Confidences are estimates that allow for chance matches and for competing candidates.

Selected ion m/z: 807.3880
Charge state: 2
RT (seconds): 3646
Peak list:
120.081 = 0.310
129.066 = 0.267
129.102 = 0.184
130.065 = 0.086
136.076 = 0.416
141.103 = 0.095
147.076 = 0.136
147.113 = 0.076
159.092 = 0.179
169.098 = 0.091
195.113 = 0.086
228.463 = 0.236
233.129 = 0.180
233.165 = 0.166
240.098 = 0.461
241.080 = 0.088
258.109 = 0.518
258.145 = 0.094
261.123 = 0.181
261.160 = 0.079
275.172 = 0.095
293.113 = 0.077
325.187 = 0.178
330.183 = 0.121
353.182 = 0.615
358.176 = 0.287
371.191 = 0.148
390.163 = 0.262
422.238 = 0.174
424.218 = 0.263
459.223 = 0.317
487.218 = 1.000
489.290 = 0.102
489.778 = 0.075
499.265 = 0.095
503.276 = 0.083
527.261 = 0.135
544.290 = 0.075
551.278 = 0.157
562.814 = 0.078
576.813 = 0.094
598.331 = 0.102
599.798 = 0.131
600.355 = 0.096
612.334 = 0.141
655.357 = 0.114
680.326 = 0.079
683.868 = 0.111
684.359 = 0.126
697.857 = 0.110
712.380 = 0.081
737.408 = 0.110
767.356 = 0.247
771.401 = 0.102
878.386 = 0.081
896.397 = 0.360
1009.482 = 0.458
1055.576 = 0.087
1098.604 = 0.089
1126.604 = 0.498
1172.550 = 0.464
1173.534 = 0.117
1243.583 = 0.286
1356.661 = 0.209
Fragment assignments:
ion	m/z
y1	147.113
y2	275.172
y3	422.238
y4	551.278
y5	680.326
y6	767.356
y7	896.397
y8	1009.482
y9	1172.550
y10	1243.583
y11	1356.661
b2	258.109
b3	371.191
y1-H2O	129.102
y2-NH3	258.145
y7-H2O	878.386
b2-H2O	240.098
b2-NH3	241.080
b3-H2O	353.182
b4-H2O	424.218
F immonium	120.081
Y immonium	136.076
Peptide call: EQLAYLESEEFQK
Conf.: 99%
Modifications: none
Precursor mass error: -0.4 ppm
Matched intensity: 46%
Bond coverage: 11 of 12
Protein: Protein MCM10 homolog (MCM10, Q7L590)
Stretches of unproven order: E1-Q2

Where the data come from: The origin of the sample is Homo sapiens. The sample: strain: HEK-293T; material: nuclear extract; extract: mNeonGreen-Trap immunoprecipitation. The protease used was trypsin. MS/MS on Orbitrap Exploris 480, fragmentation by HCD.